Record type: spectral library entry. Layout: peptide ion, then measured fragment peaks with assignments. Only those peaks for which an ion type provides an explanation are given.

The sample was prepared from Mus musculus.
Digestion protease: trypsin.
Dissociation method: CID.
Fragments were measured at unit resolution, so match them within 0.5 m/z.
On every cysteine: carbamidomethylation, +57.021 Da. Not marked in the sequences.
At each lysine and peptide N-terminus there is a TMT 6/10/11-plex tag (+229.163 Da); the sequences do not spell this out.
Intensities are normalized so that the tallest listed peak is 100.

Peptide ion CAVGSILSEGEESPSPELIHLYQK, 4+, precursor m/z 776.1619
376.19 6 y1
465.79 8 b7++
532.09 6 a3
560.20 5 b3
602.26 13 b10++
667.24 8 y3
685.51 11 y9++
756.26 100 y18-H2O+++
817.16 10 b6
821.06 46 y12++
885.73 23 y13++
917.33 6 y5
930.31 12 b7
931.30 8 b7 13C
950.22 12 y14++
978.59 20 y15++
Probability: 0.99

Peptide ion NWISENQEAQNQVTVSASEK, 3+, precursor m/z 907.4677
376.15 13 y1
505.23 14 y2
506.26 3 y2 13C
592.17 29 y3
593.26 6 y3 13C
643.13 12 b3
663.24 16 y4
664.32 4 y4 13C
710.47 3 y11++
732.23 8 y5-H2O
750.26 62 y5
751.36 24 y5 13C
810.54 3 y13++
836.57 25 b12++
877.38 13 b13-H2O++ or b13-NH3++
885.85 62 b13++
927.61 18 b14-H2O++
936.46 8 b14++
950.34 18 y7
951.41 9 y7 13C
976.90 100 b15-H2O++
985.84 8 b15++
1049.51 7 y8
1056.32 26 b17-H2O++ or b17-NH3++
1108.86 8 b18++
1164.05 7 b19-H2O++
1173.13 5 b19++
1429.43 3 b10
Probability: 0.99

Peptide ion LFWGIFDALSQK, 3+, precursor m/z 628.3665
296.21 3 y3++
352.71 3 y4++
376.29 49 y1
377.25 5 y1 13C
487.21 3 y2-NH3
497.38 5 b6++
504.25 38 y2
554.79 12 b7++
573.25 4 y3-H2O
574.23 8 y3-NH3
590.30 76 b8++
622.38 59 precursor-H2O+++
646.87 100 b9++
676.45 6 b3
681.39 14 b10-H2O++
690.37 75 b10++
704.30 6 y4
745.48 6 b11-H2O++
754.41 11 b11++
775.28 2 y5
846.31 15 b5
847.39 3 b5 13C
993.54 3 b6
1179.46 9 b8
1180.44 6 b8 13C
Probability: 0.99

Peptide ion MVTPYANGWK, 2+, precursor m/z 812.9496
333.22 7 a1
361.23 28 b1
376.21 17 y1
377.24 5 y1 13C
432.22 6 a2
460.22 36 b2
543.24 4 b3-H2O
561.20 57 b3
619.34 18 y3
733.65 24 y4
804.10 85 precursor-H2O++
821.36 6 b5
892.52 14 b6
1006.73 5 b7
1064.58 100 y7
1165.66 53 y8
1249.66 21 b9
1264.91 29 y9
Probability: 0.99